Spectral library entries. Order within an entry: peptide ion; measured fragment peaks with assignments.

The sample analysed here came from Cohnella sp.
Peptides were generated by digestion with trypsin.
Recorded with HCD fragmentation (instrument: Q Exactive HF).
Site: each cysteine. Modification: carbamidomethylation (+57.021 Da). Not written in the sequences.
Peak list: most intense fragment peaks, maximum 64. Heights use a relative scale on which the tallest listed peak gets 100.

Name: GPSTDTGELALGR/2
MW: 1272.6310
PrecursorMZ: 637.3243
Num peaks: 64
102.055 8 imm E
104.053 100
110.072 13
120.081 17
127.087 35 a2
129.103 62
130.087 24
136.076 20
147.113 45
155.082 36 b2
157.134 8
169.098 12
171.113 15
173.129 8
175.120 18 y1
178.054 10
185.093 9
187.108 19
199.181 9
201.069 18
210.026 9
213.088 7
216.904 9
223.107 7
224.104 8 b3-H2O
229.065 15
232.141 10 y2
242.115 15 b3
244.131 10
246.091 42
278.154 20
303.521 17
325.151 9 b4-H2O
345.226 8 y3
406.247 23
416.263 9 y4
475.162 13
514.730 8
521.277 13
529.349 12 y5
571.754 30
608.813 8 y12++
619.326 19
627.844 16
628.332 19
628.762 14
652.319 17
715.412 30 y7
758.411 8
799.383 25
816.463 38 y8
817.455 12
858.412 7
862.414 8
914.412 23
931.486 40 y9
1011.427 11
1028.457 40
1032.543 23 y10
1033.533 10
1119.568 30 y11
1125.470 9
1142.500 22
1153.456 8
Conf.: 99%